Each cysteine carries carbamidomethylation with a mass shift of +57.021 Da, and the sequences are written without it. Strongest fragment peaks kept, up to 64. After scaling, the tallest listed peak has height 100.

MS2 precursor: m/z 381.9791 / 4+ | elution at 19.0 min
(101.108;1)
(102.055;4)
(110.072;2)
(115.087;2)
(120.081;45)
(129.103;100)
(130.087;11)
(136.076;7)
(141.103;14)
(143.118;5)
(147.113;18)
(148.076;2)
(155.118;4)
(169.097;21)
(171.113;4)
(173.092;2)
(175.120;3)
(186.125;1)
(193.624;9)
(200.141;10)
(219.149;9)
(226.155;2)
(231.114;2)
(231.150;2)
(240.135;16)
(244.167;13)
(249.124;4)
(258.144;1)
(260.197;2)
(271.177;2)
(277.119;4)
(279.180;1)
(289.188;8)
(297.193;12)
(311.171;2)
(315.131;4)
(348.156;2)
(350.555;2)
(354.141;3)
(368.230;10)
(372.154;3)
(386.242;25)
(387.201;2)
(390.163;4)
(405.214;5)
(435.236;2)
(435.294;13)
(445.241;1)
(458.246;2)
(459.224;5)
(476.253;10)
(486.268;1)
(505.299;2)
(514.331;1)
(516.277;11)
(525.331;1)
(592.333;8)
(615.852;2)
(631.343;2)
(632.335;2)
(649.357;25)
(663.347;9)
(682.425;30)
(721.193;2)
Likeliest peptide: KFEAPAAKPAKPAAK (99%)
Modifications: none
Theoretical neutral mass: 1523.8824 Da
Protein match: Oxaloacetate decarboxylase alpha chain (oadA, A0A0B7GW12)
Protein positions: 451-465
Neutral mass: 1523.887 Da
Explained peaks:
147.11,y1
289.19,y3
386.24,y4
193.62,y4^2
514.33,y5
682.43,y7
525.33,y11^2
350.56,y11^3
405.21,b3
476.25,b4
129.10,y1-18
130.09,y1-17
200.14,y2-18
271.18,y3-18
368.23,y4-18
387.20,b3-18
458.25,b4-18
459.22,b4-17
101.11,a1
240.14,internal APA
297.19,internal AKP
311.17,internal APAA
348.16,internal FEA
102.06,imm E
120.08,imm F

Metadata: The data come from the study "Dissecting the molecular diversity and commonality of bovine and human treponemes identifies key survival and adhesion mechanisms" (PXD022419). Proteins were cut into peptides with trypsin. Analysis was carried out on Q Exactive.